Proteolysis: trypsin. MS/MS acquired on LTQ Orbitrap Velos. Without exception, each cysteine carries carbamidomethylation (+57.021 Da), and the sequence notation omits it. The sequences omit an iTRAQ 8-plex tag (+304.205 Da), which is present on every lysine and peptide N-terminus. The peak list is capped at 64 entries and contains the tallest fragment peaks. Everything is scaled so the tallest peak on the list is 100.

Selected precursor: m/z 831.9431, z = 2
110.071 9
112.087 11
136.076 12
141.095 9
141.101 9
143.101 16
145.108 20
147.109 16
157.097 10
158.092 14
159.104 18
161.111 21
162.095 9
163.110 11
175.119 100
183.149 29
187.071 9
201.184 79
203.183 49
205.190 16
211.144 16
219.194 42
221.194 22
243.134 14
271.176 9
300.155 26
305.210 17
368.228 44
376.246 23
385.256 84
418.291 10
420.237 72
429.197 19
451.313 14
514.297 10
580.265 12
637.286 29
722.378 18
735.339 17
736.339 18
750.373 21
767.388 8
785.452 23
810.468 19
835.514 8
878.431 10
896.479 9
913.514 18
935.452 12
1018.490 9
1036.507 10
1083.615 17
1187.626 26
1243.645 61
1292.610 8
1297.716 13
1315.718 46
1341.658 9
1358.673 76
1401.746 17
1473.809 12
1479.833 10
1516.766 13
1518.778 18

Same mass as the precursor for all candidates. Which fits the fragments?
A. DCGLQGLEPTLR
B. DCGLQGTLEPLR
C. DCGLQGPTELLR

The answer is B.

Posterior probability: 0.99
Ion assignments: 112.087 imm(R-17) | 158.092 y1-17 | 175.119 y1 | 183.149 PL-28 internal | 211.144 PL internal | 243.134 LE internal | 271.176 y2-17 | 305.210 intact tag | 368.228 y3-17 | 385.256 y3 | 420.237 b1 | 514.297 y4 | 580.265 b2 | 637.286 b3 | 722.378 a4 | 750.373 b4 | 785.452 y7 | 878.431 b5 | 896.479 y8-17 | 913.514 y8 | 935.452 b6 | 1018.490 b7-18 | 1036.507 b7 | 1083.615 y10 | 1243.645 y11 | 1358.673 b10-17